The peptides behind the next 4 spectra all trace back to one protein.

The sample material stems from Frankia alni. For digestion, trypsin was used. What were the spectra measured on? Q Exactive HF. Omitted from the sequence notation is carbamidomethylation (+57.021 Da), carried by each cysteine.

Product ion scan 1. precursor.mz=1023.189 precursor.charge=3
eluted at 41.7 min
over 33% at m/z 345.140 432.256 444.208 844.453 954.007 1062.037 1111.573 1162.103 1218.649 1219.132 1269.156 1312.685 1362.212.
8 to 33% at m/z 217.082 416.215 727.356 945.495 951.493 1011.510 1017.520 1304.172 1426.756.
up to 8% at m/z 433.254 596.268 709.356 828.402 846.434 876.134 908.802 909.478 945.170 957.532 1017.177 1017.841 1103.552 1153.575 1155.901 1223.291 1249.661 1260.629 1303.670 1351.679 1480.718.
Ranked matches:
1. SEQVSTLTVTDNRTGKTYEIPVTDGTVR 0.99
Ion assignments: 432.256 = y4; 844.453 = y8; 957.532 = y9; 1249.661 = y11; 954.007 = y17^2+; 1011.510 = y18^2+; 1062.037 = y19^2+; 1111.573 = y20^2+; 1162.103 = y21^2+; 1218.649 = y22^2+; 1269.156 = y23^2+; 1312.685 = y24^2+; 1362.212 = y25^2+; 217.082 = b2; 345.140 = b3; 444.208 = b4; 846.434 = b8; 945.495 = b9; 1153.575 = y21-NH3^2+; 1260.629 = y23-NH3^2+; 1303.670 = y24-H2O^2+; 1304.172 = y24-NH3^2+; 727.356 = b7-H2O; 828.402 = b8-H2O; 1103.552 = b20-H2O^2+; 416.215 = a4; 1017.177 = parent-H2O^3+; 1017.520 = parent-NH3^3+

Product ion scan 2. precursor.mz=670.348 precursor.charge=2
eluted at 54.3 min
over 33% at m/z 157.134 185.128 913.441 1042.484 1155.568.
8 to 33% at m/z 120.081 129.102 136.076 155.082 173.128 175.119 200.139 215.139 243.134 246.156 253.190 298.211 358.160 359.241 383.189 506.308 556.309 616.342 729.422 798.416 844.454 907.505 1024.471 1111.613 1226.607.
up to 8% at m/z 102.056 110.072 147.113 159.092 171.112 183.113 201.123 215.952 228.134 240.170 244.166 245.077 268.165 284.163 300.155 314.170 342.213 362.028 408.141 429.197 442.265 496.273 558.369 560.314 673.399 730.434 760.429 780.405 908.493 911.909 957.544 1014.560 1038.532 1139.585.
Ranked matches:
1. IALEDEYFIAR 0.99
Ion assignments: 175.119 = y1; 246.156 = y2; 359.241 = y3; 506.308 = y4; 798.416 = y6; 913.441 = y7; 1042.484 = y8; 1155.568 = y9; 1226.607 = y10; 185.128 = b2; 298.211 = b3; 342.213 = y3-NH3; 780.405 = y6-H2O; 1024.471 = y8-H2O; 157.134 = a2; 215.139 = internal LE-CO; 243.134 = internal LE; 245.077 = internal ED; 314.170 = internal ALE; 358.160 = internal LED; 408.141 = internal DEY; 429.197 = internal ALED; 102.056 = Imm-E; 120.081 = Imm-F; 136.076 = Imm-Y

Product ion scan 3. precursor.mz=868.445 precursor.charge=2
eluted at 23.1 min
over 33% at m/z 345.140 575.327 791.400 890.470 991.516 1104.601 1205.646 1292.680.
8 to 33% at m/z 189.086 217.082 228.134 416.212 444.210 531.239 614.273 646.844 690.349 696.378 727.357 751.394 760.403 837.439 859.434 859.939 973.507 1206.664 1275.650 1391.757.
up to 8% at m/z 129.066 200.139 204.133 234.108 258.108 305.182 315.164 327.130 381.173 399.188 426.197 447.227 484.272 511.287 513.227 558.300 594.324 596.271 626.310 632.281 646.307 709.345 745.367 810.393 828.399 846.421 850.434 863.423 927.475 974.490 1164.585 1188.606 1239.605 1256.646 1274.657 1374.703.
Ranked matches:
1. SEQVSTLTVTDNRTGK 0.99
Ion assignments: 204.133 = y2; 305.182 = y3; 575.327 = y5; 690.349 = y6; 791.400 = y7; 890.470 = y8; 991.516 = y9; 1104.601 = y10; 1205.646 = y11; 1292.680 = y12; 646.844 = y12^2+; 1391.757 = y13; 696.378 = y13^2+; 760.403 = y14^2+; 217.082 = b2; 345.140 = b3; 444.210 = b4; 531.239 = b5; 745.367 = b7; 846.421 = b8; 558.300 = y5-NH3; 973.507 = y9-H2O; 974.490 = y9-NH3; 594.324 = y11-H2O^2+; 1274.657 = y12-H2O; 1275.650 = y12-NH3; 751.394 = y14-H2O^2+; 327.130 = b3-H2O; 426.197 = b4-H2O; 513.227 = b5-H2O; 614.273 = b6-H2O; 727.357 = b7-H2O; 927.475 = b9-H2O; 189.086 = a2; 416.212 = a4; 859.434 = parent-H2O^2+; 859.939 = parent-NH3^2+; 200.139 = internal QV-CO; 228.134 = internal QV; 258.108 = internal EQ; 315.164 = internal QVS

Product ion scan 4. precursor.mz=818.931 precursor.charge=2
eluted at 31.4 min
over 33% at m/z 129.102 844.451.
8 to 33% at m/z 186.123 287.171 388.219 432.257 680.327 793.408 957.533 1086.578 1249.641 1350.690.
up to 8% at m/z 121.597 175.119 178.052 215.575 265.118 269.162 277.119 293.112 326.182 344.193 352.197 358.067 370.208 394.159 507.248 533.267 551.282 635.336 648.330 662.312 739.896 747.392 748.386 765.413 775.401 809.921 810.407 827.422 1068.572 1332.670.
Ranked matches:
1. TGKTYEIPVTDGTVR 0.99
Ion assignments: 175.119 = y1; 432.257 = y4; 648.330 = y6; 747.392 = y7; 844.451 = y8; 957.533 = y9; 1086.578 = y10; 1249.641 = y11; 1350.690 = y12; 739.896 = y13^2+; 287.171 = b3; 388.219 = b4; 551.282 = b5; 680.327 = b6; 793.408 = b7; 827.422 = y8-NH3; 1068.572 = y10-H2O; 1332.670 = y12-H2O; 269.162 = b3-H2O; 370.208 = b4-H2O; 533.267 = b5-H2O; 662.312 = b6-H2O; 775.401 = b7-H2O; 765.413 = a7; 809.921 = parent-H2O^2+; 186.123 = internal GK; 265.118 = internal TY; 293.112 = internal YE; 394.159 = internal TYE; 507.248 = internal TYEI

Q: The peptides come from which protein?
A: Citrate synthase (gltA, Q0RUE9).

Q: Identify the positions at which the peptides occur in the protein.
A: SEQVSTLTVTDNRTGK (2-17), SEQVSTLTVTDNRTGKTYEIPVTDGTVR (2-29), TGKTYEIPVTDGTVR (15-29), IALEDEYFIAR (348-358).

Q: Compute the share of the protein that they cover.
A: They cover 39 of 455 residues (9%).